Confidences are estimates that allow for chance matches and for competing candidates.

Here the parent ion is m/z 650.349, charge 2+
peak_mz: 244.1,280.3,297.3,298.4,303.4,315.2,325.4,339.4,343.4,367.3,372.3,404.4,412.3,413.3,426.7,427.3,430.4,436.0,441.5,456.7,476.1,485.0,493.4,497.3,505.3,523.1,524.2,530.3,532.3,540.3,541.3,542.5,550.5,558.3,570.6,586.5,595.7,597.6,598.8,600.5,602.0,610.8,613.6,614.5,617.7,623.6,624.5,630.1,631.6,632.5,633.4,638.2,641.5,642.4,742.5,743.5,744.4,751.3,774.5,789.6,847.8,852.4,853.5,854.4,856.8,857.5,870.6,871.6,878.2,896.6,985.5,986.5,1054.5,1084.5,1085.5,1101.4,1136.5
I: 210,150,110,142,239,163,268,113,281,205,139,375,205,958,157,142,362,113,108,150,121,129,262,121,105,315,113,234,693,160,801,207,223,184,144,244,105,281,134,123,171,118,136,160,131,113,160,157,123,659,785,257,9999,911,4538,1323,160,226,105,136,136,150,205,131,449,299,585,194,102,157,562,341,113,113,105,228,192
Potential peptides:
1. QSVDQPIQTGVK [0.99]
Formula: C55H94N16O20
Intensity explained: 67%
Residues whose order the peaks leave open: S2-V3, P6-I7, G10-K12
Assignments: y3+ (303.4) | y4+ (404.4) | b4-H2O+ (412.3) | b4-NH3+ (413.3) | b4+ (430.4) | y9++ (493.4) | a5+ (530.3) | y5+ (532.3) | b5-NH3+ (541.3) | b5-NH3+ isotope (542.5) | y11++ (586.5) | prec-H2O++ (641.5) | y7+ (742.5) | y7+ isotope (743.5) | b7-NH3+ (751.3) | y8-NH3+ (853.5) | y8-NH3+ isotope (854.4) | y8+ (870.6) | y8+ isotope (871.6) | y9+ (985.5) | y9+ isotope (986.5)

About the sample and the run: The study's record names Bathymodiolus thermophilus and Bathymodiolus azoricus. Recorded for this sample: material: gill tissue. Proteins were cut into peptides with trypsin. Low-resolution MS/MS; allow 0.5 m/z on fragment masses.